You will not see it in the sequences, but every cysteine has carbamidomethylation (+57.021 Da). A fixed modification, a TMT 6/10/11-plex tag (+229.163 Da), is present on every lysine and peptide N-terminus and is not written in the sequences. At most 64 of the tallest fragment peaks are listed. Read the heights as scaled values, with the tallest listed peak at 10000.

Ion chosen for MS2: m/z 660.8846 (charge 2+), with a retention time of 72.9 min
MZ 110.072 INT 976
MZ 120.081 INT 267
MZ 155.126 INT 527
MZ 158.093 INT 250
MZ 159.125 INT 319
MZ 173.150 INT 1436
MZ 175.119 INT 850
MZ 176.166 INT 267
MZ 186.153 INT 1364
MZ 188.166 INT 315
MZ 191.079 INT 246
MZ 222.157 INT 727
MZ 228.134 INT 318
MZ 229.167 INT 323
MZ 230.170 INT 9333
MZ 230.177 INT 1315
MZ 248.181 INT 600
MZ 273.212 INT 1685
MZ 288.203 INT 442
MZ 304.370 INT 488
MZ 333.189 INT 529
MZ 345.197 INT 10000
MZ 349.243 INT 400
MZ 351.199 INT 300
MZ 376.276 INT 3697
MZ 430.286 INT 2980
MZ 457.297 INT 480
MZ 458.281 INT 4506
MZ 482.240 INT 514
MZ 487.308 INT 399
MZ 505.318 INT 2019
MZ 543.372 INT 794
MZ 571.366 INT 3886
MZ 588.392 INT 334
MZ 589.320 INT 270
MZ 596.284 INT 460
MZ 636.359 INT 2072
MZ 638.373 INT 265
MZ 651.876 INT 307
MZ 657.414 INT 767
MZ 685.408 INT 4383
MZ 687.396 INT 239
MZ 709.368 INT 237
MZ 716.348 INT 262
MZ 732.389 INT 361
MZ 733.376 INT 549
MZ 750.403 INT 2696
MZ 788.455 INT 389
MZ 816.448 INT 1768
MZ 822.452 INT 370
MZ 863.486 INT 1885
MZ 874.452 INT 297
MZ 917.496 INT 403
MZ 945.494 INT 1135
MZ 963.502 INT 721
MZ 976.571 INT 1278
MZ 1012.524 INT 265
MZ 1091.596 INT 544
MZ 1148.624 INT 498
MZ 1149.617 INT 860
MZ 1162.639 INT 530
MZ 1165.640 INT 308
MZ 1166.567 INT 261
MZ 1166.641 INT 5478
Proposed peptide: DILNMEK
Match confidence: 0.99
PTMs: only the fixed ones
Molecular formula: C52[13C]8H103N11[15N]2O17S
Monoisotopic mass: 1319.7525 Da
Precursor mass error: +1.6 ppm
Explained intensity: 68%
Cleavages seen: 6 of 6
Protein: Carbamoyl-phosphate synthase [ammonia], mitochondrial (CPS1, P31327)
Position in protein: 883-889
Organism: Homo sapiens
Precursor neutral mass: 1319.755 Da
Order taken from the database: none
Assigned peaks:
MZ 110.072 INT 976 = ?
MZ 120.081 INT 267 = ?
MZ 155.126 INT 527 = ?
MZ 158.093 INT 250 = ?
MZ 159.125 INT 319 = ?
MZ 173.150 INT 1436 = ?
MZ 175.119 INT 850 = ?
MZ 176.166 INT 267 = ?
MZ 186.153 INT 1364 = ?
MZ 188.166 INT 315 = ?
MZ 191.079 INT 246 = ?
MZ 222.157 INT 727 = ?
MZ 228.134 INT 318 = int. LN
MZ 229.167 INT 323 = ?
MZ 230.170 INT 9333 = tag ion
MZ 230.177 INT 1315 = ?
MZ 248.181 INT 600 = ?
MZ 273.212 INT 1685 = ?
MZ 288.203 INT 442 = ?
MZ 304.370 INT 488 = ?
MZ 333.189 INT 529 = ?
MZ 345.197 INT 10000 = b1
MZ 349.243 INT 400 = ?
MZ 351.199 INT 300 = ?
MZ 376.276 INT 3697 = y1
MZ 430.286 INT 2980 = a2
MZ 457.297 INT 480 = ?
MZ 458.281 INT 4506 = b2
MZ 482.240 INT 514 = ?
MZ 487.308 INT 399 = y2-H2O
MZ 505.318 INT 2019 = y2
MZ 543.372 INT 794 = a3
MZ 571.366 INT 3886 = b3
MZ 588.392 INT 334 = ?
MZ 589.320 INT 270 = ?
MZ 596.284 INT 460 = ?
MZ 636.359 INT 2072 = y3
MZ 638.373 INT 265 = ?
MZ 651.876 INT 307 = precursor-H2O++
MZ 657.414 INT 767 = a4
MZ 685.408 INT 4383 = b4
MZ 687.396 INT 239 = ?
MZ 709.368 INT 237 = ?
MZ 716.348 INT 262 = ?
MZ 732.389 INT 361 = y4-H2O
MZ 733.376 INT 549 = y4-NH3
MZ 750.403 INT 2696 = y4
MZ 788.455 INT 389 = a5
MZ 816.448 INT 1768 = b5
MZ 822.452 INT 370 = ?
MZ 863.486 INT 1885 = y5
MZ 874.452 INT 297 = ?
MZ 917.496 INT 403 = a6
MZ 945.494 INT 1135 = b6
MZ 963.502 INT 721 = ?
MZ 976.571 INT 1278 = y6
MZ 1012.524 INT 265 = ?
MZ 1091.596 INT 544 = ?
MZ 1148.624 INT 498 = ?
MZ 1149.617 INT 860 = ?
MZ 1162.639 INT 530 = ?
MZ 1165.640 INT 308 = ?
MZ 1166.567 INT 261 = ?
MZ 1166.641 INT 5478 = ?

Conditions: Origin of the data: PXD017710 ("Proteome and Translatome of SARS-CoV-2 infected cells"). Biological source: Homo sapiens. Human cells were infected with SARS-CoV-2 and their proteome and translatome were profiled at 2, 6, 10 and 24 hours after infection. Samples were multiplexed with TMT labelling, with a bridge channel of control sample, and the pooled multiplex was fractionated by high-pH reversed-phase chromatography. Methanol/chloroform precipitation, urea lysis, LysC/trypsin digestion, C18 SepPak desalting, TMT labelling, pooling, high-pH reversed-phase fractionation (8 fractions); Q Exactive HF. Experimental condition: run type: fraction series; material: cells; fraction: 4. The protease here was trypsin. Mass spectrometer Q Exactive HF, fragmentation HCD.